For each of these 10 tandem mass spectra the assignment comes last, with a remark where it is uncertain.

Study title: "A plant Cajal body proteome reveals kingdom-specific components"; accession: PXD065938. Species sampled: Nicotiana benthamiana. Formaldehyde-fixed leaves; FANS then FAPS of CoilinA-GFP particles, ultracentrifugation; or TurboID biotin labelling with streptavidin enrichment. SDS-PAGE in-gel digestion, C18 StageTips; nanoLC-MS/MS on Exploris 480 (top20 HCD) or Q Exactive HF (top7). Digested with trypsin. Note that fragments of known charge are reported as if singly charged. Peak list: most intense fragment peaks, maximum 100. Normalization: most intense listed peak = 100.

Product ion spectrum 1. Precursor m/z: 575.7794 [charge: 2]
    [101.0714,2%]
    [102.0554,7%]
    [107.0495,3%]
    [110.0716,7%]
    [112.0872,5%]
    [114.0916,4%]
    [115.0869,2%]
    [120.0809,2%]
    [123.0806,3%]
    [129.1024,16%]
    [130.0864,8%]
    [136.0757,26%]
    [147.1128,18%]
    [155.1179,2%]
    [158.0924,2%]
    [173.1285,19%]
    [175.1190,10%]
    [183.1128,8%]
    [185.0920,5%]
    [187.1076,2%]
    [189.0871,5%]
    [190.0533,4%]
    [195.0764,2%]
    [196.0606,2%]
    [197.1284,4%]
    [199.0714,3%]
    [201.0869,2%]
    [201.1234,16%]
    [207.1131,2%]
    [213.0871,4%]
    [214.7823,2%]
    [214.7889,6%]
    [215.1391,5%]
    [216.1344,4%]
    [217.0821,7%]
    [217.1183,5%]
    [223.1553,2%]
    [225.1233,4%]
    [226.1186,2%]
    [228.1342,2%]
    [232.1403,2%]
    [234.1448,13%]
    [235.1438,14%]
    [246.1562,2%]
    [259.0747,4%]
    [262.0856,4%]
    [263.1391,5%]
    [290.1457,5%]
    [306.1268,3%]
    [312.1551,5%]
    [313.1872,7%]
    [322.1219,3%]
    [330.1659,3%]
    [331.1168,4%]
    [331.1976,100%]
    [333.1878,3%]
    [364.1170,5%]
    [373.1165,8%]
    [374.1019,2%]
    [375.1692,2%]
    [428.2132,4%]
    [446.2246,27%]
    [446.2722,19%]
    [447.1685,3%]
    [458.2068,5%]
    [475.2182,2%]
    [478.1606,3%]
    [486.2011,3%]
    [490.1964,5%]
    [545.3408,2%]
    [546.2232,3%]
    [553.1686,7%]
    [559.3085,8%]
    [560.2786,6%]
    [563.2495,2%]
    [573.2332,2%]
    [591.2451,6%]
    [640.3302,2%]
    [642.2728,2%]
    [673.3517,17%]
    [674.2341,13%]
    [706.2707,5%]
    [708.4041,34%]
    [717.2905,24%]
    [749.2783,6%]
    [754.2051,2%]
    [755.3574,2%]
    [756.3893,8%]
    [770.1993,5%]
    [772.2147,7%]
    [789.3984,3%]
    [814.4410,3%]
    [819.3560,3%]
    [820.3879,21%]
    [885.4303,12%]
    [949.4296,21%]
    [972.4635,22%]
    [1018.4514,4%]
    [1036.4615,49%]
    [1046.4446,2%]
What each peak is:
* 147.11 = y1 +K
* 234.14 = y2 +S
* 331.20 = y3 +P
* 446.22 = y4 +D
* 559.31 = y5 +I
* 673.35 = y6 +N
* 820.39 = y7 +M(+15.99)
* 949.43 = y8 +E
* 475.22 = y8^2+
* 1036.46 = y9 +S
* 201.12 = b2 +IS
* 330.17 = b3 +E
* 591.25 = b5 +M(+15.99)N
* 819.36 = b7 +ID
* 129.10 = y1-H2O
* 130.09 = y1-NH3
* 216.13 = y2-H2O
* 217.12 = y2-NH3
* 313.19 = y3-H2O
* 428.21 = y4-H2O
* 756.39 = y7-CH4SO
* 885.43 = y8-CH4SO
* 972.46 = y9-CH4SO
* 1018.45 = y9-H2O
* 183.11 = b2-H2O
* 312.16 = b3-H2O
* 573.23 = b5-H2O
* 640.33 = b6-CH4SO
* 755.36 = b7-CH4SO
* 173.13 = a2
* 563.25 = a5
* 185.09 = int(PS)
* 189.09 = int(SE-CO)
* 199.07 = int(SE-H2O)
* 213.09 = int(DP)
* 217.08 = int(SE)
* 228.13 = int(NI)
* 262.09 = int(M(+15.99)N)
* 364.12 = int(SEM(+15.99))
* 375.17 = int(M(+15.99)NI)
* 478.16 = int(SEM(+15.99)N)
* 490.20 = int(M(+15.99)NID)
* 102.06 = imm(E)
Possible sequences:
#1 ISEM(+15.99)NIDPSK as its M+1 isotope [near certain]
Cleavages seen: 9 of 9

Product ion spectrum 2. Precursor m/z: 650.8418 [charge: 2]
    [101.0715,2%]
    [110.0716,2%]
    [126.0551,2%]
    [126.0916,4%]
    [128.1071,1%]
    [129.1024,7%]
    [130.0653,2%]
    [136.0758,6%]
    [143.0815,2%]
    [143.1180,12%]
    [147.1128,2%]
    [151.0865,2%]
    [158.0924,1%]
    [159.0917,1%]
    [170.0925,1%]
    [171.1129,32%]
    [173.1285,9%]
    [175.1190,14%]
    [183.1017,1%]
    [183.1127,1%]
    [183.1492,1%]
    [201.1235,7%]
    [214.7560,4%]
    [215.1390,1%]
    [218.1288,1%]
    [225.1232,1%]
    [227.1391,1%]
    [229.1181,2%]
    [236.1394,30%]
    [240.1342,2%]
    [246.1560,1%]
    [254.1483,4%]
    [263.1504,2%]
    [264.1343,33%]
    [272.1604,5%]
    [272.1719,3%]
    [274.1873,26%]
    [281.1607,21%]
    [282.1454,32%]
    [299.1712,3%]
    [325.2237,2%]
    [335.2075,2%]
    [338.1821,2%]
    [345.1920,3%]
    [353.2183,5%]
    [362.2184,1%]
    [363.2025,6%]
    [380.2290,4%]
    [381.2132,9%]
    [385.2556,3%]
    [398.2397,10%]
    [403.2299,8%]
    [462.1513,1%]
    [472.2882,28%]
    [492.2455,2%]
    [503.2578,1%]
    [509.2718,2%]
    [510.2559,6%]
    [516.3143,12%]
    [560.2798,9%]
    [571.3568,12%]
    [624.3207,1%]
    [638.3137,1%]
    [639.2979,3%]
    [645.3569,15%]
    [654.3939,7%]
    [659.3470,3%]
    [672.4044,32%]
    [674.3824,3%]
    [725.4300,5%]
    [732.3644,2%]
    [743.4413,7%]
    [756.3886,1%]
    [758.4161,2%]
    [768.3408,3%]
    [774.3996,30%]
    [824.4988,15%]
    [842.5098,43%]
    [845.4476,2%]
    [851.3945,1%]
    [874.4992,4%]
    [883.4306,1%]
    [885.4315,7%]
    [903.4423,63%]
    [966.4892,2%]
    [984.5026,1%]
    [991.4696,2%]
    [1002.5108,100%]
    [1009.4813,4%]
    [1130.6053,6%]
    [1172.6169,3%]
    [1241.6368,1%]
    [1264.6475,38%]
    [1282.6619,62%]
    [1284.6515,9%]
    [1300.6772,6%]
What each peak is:
* 175.12 = y1 +R
* 274.19 = y2 +V
* 403.23 = y3 +E
* 516.31 = y4 +I
* 645.36 = y5 +E
* 774.40 = y6 +E
* 903.44 = y7 +E
* 1002.51 = y8 +V
* 1130.61 = y9 +K
* 299.17 = b2 +(+42.01)-QK
* 398.24 = b3 +V
* 158.09 = y1-NH3
* 756.39 = y6-H2O
* 885.43 = y7-H2O
* 984.50 = y8-H2O
* 281.16 = b2-H2O
* 282.15 = b2-NH3
* 380.23 = b3-H2O
* 381.21 = b3-NH3
* 509.27 = b4-H2O
* 510.26 = b4-NH3
* 638.31 = b5-H2O
* 639.30 = b5-NH3
* 768.34 = b6-NH3
* 1009.48 = b8-H2O
* 143.08 = a1
* 1300.68 = precursor
* 201.12 = int(VE-CO)
* 229.12 = int(VE)
* 101.07 = imm(Q)
Possible sequences:
#1 (+42.01)-QKVEEEIEVR [likely]
#2 QK(+42.01)VEEEIEVR [long shot]

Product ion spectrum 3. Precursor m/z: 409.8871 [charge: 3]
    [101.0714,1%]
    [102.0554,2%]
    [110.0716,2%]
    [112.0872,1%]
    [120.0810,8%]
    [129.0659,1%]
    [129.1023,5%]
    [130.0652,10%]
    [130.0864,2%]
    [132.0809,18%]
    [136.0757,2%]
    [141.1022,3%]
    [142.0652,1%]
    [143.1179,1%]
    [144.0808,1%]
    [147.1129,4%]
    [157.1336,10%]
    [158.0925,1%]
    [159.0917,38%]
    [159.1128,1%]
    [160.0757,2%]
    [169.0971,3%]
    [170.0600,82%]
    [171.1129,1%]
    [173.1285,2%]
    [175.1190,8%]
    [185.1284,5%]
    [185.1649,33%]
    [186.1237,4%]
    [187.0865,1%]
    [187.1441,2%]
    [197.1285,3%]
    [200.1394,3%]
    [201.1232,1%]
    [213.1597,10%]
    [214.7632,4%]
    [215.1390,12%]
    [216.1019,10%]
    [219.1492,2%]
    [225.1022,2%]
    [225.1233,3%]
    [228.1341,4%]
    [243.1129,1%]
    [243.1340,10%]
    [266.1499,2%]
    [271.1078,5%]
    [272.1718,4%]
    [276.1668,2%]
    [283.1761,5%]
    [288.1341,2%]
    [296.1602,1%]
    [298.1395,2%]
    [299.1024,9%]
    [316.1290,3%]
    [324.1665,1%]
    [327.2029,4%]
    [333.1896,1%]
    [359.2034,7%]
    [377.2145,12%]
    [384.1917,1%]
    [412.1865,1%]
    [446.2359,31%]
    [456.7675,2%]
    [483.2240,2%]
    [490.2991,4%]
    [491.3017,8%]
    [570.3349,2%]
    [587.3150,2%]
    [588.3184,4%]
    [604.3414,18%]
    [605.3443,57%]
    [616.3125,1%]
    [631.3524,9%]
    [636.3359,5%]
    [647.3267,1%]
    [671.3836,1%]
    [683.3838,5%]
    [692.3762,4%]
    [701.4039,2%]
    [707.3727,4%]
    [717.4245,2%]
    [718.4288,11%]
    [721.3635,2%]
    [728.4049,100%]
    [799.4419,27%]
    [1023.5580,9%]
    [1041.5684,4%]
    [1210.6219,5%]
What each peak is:
* 175.12 = y1 +R
* 272.17 = y2 +P
* 359.20 = y3 +S
* 446.24 = y4 +S
* 631.35 = y5 +K(+57.02)
* 728.40 = y6 +P
* 799.44 = y7 +A
* 456.77 = y8^2+ +L
* 1041.57 = y9 +E
* 316.13 = b2 +WE
* 158.09 = y1-NH3
* 1023.56 = y9-H2O
* 288.13 = a2
* 102.06 = imm(E)
* 112.09 = imm(R-NH3)
* 159.09 = imm(W)
Possible sequences:
#1 WELAPK(+57.02)SSPR [very likely]
Cleavages seen: 9 of 9

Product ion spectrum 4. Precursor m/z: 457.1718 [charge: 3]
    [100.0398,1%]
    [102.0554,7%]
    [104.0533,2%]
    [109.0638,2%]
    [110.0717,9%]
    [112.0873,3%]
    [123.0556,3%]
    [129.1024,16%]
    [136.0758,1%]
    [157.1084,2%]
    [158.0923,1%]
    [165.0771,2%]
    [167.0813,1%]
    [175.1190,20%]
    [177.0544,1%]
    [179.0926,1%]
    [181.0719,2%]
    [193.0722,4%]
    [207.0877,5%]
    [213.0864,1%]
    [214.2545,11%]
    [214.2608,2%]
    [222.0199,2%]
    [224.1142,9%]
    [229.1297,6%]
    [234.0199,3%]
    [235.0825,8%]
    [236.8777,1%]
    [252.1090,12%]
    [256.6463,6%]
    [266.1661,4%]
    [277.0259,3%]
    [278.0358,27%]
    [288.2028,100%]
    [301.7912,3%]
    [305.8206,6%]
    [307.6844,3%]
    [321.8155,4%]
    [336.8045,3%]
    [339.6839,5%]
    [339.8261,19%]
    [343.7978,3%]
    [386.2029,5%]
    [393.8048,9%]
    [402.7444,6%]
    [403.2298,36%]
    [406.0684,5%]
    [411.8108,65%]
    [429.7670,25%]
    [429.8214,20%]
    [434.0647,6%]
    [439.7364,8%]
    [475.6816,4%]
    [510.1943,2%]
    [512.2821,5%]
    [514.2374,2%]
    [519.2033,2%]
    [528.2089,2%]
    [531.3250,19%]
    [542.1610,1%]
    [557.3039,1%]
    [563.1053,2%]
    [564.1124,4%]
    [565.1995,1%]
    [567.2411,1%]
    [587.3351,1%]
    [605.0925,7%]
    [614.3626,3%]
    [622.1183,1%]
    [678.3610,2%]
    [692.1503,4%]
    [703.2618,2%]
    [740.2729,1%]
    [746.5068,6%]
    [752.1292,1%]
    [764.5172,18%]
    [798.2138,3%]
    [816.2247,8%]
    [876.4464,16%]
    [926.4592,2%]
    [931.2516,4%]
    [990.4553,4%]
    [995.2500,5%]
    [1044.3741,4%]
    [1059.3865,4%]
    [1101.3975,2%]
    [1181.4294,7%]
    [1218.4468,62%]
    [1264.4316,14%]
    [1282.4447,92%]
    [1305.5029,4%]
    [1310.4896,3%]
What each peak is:
* 175.12 = y1 +R
* 288.20 = y2 +L
* 403.23 = y3 +D
* 531.33 = y4 +K
* 266.17 = y4^2+
* 678.36 = y5 +M(+15.99)
* 339.68 = y5^2+
* 252.11 = b2 +NH
* 434.06 = b3 +E(+52.91)
* 563.11 = b4 +E
* 692.15 = b5 +E
* 157.11 = y1-H2O
* 158.09 = y1-NH3
* 386.20 = y3-NH3
* 614.36 = y5-CH4SO
* 307.68 = y5-CH4SO^2+
* 235.08 = b2-NH3
* 224.11 = a2
* 406.07 = a3
* 102.06 = imm(E)
* 104.05 = imm(M)
* 110.07 = imm(H)
* 112.09 = imm(R-NH3)
Possible sequences:
#1 NHEEEM(+15.99)KDLR with an iron(III) ion in place of three protons (+52.911 Da) (unlocalised) [very likely]

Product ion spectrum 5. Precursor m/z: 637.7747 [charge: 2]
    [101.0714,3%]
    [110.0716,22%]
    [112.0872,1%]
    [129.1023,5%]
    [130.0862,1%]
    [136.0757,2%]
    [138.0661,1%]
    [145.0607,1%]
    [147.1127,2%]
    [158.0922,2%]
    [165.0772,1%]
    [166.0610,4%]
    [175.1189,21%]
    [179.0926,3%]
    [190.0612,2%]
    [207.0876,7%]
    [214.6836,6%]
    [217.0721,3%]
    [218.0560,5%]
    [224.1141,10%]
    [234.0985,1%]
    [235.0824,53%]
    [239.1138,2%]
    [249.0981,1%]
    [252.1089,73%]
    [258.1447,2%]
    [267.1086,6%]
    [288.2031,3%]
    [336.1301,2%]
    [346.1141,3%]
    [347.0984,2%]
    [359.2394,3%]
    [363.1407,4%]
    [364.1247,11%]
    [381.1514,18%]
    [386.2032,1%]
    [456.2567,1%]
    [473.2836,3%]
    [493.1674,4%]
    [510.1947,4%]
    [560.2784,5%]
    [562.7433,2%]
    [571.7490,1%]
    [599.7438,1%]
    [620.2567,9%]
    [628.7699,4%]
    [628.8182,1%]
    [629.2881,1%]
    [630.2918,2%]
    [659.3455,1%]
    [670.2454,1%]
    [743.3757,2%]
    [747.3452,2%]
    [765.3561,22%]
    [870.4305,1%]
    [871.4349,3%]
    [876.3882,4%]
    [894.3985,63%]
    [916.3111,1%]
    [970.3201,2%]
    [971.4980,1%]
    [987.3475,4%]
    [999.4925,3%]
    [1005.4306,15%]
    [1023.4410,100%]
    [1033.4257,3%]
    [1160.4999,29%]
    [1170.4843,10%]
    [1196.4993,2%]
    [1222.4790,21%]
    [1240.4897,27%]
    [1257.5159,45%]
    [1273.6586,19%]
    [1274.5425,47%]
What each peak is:
* 175.12 = y1 +R
* 288.20 = y2 +L
* 359.24 = y3 +A
* 473.28 = y4 +N
* 765.36 = y6 +EM(+31.99)
* 894.40 = y7 +E
* 1023.44 = y8 +E
* 1160.50 = y9 +H
* 252.11 = b2 +NH
* 381.15 = b3 +E
* 510.19 = b4 +E
* 916.31 = b7 +EM(+31.99)N
* 987.35 = b8 +A
* 158.09 = y1-NH3
* 456.26 = y4-NH3
* 747.35 = y6-H2O
* 876.39 = y7-H2O
* 1005.43 = y8-H2O
* 571.75 = y9-H2O^2+
* 234.10 = b2-H2O
* 235.08 = b2-NH3
* 363.14 = b3-H2O
* 364.12 = b3-NH3
* 493.17 = b4-NH3
* 970.32 = b8-NH3
* 224.11 = a2
* 628.77 = precursor-H2O^2+
* 1274.54 = precursor
* 239.11 = int(HE-CO)
* 249.10 = int(HE-H2O)
* 267.11 = int(HE)
* 110.07 = imm(H)
* 112.09 = imm(R-NH3)
Possible sequences:
#1 NHEEEM(+31.99)NALR [very likely]
Cleavages seen: 8 of 9

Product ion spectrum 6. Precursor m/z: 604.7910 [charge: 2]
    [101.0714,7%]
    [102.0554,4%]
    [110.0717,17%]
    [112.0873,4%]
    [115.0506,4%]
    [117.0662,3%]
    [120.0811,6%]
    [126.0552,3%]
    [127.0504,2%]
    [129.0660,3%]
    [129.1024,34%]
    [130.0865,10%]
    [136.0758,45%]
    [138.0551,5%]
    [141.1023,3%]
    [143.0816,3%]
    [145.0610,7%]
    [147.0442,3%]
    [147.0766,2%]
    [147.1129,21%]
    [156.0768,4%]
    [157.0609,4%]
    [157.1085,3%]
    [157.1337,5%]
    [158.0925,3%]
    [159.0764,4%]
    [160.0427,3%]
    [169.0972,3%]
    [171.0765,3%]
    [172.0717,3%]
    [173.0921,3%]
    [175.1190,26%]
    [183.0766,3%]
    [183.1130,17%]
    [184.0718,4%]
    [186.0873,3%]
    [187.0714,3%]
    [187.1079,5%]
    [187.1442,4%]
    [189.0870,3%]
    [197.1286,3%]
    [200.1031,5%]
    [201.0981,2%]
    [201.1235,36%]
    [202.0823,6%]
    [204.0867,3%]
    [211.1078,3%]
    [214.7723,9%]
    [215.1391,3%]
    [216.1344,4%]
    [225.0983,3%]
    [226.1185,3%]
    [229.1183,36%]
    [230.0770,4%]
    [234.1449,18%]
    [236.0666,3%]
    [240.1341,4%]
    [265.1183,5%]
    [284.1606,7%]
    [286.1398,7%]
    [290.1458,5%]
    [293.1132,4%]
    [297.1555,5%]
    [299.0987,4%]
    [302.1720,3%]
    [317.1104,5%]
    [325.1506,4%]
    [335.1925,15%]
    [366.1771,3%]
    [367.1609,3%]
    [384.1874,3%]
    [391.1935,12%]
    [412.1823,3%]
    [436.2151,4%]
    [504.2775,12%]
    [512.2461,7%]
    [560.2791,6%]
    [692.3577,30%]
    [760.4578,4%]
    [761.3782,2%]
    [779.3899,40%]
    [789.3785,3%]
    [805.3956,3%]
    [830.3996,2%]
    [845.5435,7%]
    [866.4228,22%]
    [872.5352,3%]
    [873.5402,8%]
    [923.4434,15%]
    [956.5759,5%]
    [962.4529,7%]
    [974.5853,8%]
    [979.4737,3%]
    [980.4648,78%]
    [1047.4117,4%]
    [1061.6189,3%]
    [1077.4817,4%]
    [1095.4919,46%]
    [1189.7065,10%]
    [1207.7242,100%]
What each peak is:
* 175.12 = y1 +R
* 290.15 = y2 +N(+0.98)
* 391.19 = y3 +T
* 504.28 = y4 +L
* 692.36 = y6 +ST
* 779.39 = y7 +S
* 866.42 = y8 +S
* 923.44 = y9 +G
* 980.46 = y10 +G
* 1095.49 = y11 +D
* 229.12 = b2 +LD
* 286.14 = b3 +G
* 157.11 = y1-H2O
* 158.09 = y1-NH3
* 761.38 = y7-H2O
* 962.45 = y10-H2O
* 1077.48 = y11-H2O
* 211.11 = b2-H2O
* 325.15 = b4-H2O
* 412.18 = b5-H2O
* 201.12 = a2
* 115.05 = int(GG)
* 117.07 = int(GS-CO)
* 127.05 = int(GS-H2O)
* 145.06 = int(GS)
* 171.08 = int(ST-H2O)
* 184.07 = int(GGS-H2O)
* 187.14 = int(TL-CO)
* 189.09 = int(ST)
* 197.13 = int(TL-H2O)
* 202.08 = int(GGS)
* 215.14 = int(TL)
* 230.08 = int(DGG)
* 284.16 = int(STL-H2O)
* 302.17 = int(STL)
* 317.11 = int(DGGS)
* 112.09 = imm(R-NH3)
Possible sequences:
#1 LDGGSSSTLTN(+0.98)R [near certain]
Cleavages seen: 10 of 11

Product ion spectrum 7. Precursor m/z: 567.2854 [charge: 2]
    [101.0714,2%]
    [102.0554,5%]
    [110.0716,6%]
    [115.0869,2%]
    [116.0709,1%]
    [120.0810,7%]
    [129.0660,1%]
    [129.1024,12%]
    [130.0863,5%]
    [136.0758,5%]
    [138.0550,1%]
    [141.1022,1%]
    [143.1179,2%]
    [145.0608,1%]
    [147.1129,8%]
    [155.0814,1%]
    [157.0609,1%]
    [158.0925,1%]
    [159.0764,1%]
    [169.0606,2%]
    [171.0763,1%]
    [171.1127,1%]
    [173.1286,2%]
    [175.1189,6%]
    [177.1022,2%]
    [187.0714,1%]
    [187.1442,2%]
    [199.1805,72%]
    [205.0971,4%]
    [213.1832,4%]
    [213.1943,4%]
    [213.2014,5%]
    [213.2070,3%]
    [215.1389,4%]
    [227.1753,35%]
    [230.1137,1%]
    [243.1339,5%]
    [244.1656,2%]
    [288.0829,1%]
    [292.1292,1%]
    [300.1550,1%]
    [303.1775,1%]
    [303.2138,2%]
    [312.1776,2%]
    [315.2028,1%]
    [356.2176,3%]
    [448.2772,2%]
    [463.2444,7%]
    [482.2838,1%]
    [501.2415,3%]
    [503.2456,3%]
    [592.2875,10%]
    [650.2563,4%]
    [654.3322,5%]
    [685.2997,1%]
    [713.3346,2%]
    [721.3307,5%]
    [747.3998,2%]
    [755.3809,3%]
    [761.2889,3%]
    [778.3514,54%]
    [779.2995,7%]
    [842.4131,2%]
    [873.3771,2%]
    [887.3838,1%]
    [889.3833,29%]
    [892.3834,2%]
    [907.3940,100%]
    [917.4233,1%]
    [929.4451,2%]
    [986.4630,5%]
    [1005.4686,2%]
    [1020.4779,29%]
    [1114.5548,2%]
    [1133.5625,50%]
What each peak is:
* 175.12 = y1 +R
* 592.29 = y4 +KC(+57.02)E
* 778.35 = y5 +E(+57.02)
* 907.39 = y6 +E
* 1020.48 = y7 +L
* 227.18 = b2 +IL
* 356.22 = b3 +E
* 158.09 = y1-NH3
* 889.38 = y6-H2O
* 199.18 = a2
* 1133.56 = precursor
* 215.14 = int(LE-CO)
* 243.13 = int(LE)
* 102.06 = imm(E)
Possible sequences:
#1 ILEE(+57.02)KC(+57.02)ER [likely]

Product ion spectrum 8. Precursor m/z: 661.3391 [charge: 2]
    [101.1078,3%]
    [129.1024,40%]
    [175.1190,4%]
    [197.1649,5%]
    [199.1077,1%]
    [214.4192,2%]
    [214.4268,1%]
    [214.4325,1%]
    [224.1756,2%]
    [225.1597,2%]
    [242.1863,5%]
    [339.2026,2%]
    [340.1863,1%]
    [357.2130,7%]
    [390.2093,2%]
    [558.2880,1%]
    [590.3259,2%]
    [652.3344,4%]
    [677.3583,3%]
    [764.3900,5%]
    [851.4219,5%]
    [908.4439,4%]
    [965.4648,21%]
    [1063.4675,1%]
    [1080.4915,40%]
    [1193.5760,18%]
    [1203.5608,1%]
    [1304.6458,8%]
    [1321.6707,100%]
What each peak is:
* 175.12 = y1 +R
* 390.21 = y3 +TN
* 590.33 = y5 +SL
* 677.36 = y6 +S
* 764.39 = y7 +S
* 851.42 = y8 +S
* 908.44 = y9 +G
* 965.46 = y10 +G
* 1080.49 = y11 +D
* 1193.58 = y12 +L
* 242.19 = b2 +KL
* 357.21 = b3 +D
* 558.29 = b6 +GGS
* 1063.47 = y11-NH3
* 224.18 = b2-H2O
* 225.16 = b2-NH3
* 339.20 = b3-H2O
* 340.19 = b3-NH3
* 101.11 = a1
* 652.33 = precursor-H2O^2+
* 1321.67 = precursor
Possible sequences:
#1 KLDGGSSSSLTNR [likely]

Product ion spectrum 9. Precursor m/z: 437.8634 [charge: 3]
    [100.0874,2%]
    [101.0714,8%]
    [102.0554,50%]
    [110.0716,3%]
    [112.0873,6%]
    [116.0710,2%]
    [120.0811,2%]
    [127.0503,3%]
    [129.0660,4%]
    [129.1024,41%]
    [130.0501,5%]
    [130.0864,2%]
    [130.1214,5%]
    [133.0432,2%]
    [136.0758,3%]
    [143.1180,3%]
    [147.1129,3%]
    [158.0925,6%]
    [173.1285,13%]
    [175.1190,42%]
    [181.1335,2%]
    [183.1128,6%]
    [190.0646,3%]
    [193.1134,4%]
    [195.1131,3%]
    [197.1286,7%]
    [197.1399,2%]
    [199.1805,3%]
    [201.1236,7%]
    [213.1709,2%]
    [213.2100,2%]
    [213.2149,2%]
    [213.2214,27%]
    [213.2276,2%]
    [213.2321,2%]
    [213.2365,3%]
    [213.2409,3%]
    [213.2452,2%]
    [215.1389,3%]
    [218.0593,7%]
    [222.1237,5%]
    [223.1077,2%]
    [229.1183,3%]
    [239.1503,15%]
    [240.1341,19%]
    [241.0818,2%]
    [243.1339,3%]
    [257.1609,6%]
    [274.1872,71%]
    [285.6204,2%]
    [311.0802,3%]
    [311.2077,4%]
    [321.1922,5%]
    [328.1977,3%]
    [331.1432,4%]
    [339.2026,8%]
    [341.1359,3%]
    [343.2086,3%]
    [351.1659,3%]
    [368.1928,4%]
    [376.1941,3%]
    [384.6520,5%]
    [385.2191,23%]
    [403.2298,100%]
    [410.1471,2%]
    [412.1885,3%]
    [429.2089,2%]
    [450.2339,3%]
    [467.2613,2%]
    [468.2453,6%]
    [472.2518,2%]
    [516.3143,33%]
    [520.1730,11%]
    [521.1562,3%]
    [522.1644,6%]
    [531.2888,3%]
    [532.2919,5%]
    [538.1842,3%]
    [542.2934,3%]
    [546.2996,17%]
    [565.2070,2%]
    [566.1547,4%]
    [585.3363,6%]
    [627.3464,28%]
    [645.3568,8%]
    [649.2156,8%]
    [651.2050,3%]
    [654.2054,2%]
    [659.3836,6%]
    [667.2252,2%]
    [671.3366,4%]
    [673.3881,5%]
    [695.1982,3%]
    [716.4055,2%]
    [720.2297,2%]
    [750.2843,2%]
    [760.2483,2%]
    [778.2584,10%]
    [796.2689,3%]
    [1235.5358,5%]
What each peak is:
* 175.12 = y1 +R
* 274.19 = y2 +V
* 403.23 = y3 +E
* 516.31 = y4 +I
* 645.36 = y5 +E
* 257.16 = b2 +QK
* 538.18 = b4 +VE(+52.91)
* 667.23 = b5 +E
* 796.27 = b6 +E
* 158.09 = y1-NH3
* 385.22 = y3-H2O
* 193.11 = y3-H2O^2+
* 627.35 = y5-H2O
* 239.15 = b2-H2O
* 240.13 = b2-NH3
* 120.08 = b2-H2O^2+
* 339.20 = b3-NH3
* 520.17 = b4-H2O
* 521.16 = b4-NH3
* 649.22 = b5-H2O
* 778.26 = b6-H2O
* 101.07 = a1
* 201.12 = int(EV-CO)
* 215.14 = int(EI-CO)
* 229.12 = int(EV)
* 243.13 = int(EI)
* 102.06 = imm(E)
* 112.09 = imm(R-NH3)
Possible sequences:
#1 QKVEEEIEVR + an iron(III) ion in place of three protons (+52.911 Da) (site open) [very likely]

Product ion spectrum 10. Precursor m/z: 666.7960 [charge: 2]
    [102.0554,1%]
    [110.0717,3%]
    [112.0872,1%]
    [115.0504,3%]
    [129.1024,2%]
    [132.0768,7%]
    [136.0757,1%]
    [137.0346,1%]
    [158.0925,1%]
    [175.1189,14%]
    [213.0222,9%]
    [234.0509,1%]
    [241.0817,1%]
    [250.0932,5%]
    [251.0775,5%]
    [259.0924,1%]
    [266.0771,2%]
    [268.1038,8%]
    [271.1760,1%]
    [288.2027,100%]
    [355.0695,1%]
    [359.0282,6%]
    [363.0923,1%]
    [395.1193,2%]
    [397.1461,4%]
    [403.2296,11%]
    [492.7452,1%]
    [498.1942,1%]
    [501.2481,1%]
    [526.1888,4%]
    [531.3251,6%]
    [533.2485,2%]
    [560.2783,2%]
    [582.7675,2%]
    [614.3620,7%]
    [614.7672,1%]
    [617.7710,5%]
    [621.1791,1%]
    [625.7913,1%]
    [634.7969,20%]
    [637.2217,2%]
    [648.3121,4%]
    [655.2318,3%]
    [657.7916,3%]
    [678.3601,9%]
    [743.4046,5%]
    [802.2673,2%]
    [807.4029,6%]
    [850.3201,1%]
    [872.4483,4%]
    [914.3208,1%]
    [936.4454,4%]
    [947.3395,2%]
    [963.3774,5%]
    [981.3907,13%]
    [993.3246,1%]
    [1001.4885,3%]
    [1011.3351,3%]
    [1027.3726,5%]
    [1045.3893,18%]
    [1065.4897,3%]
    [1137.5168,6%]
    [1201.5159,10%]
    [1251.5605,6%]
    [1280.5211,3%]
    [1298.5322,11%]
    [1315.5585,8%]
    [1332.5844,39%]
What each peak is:
* 175.12 = y1 +R
* 288.20 = y2 +L
* 403.23 = y3 +D
* 531.33 = y4 +K
* 678.36 = y5 +M(+15.99)
* 807.40 = y6 +E
* 936.45 = y7 +E
* 1065.49 = y8 +E
* 533.25 = y8^2+
* 268.10 = b2 +NH(+15.99)
* 397.15 = b3 +E
* 526.19 = b4 +E
* 655.23 = b5 +E
* 802.27 = b6 +M(+15.99)
* 1045.39 = b8 +KD
* 158.09 = y1-NH3
* 271.18 = y2-NH3
* 614.36 = y5-CH4SO
* 743.40 = y6-CH4SO
* 872.45 = y7-CH4SO
* 1001.49 = y8-CH4SO
* 501.25 = y8-CH4SO^2+
* 1201.52 = y9-NH3
* 250.09 = b2-H2O
* 251.08 = b2-NH3
* 637.22 = b5-H2O
* 981.39 = b8-CH4SO
* 1027.37 = b8-H2O
* 498.19 = a4
* 634.80 = precursor-CH4SO^2+
* 657.79 = precursor-H2O^2+
* 1332.58 = precursor
* 241.08 = int(EE-H2O)
* 259.09 = int(EE)
* 102.06 = imm(E)
* 110.07 = imm(H)
* 112.09 = imm(R-NH3)
Possible sequences:
#1 NH(+15.99)EEEM(+15.99)KDLR [likely]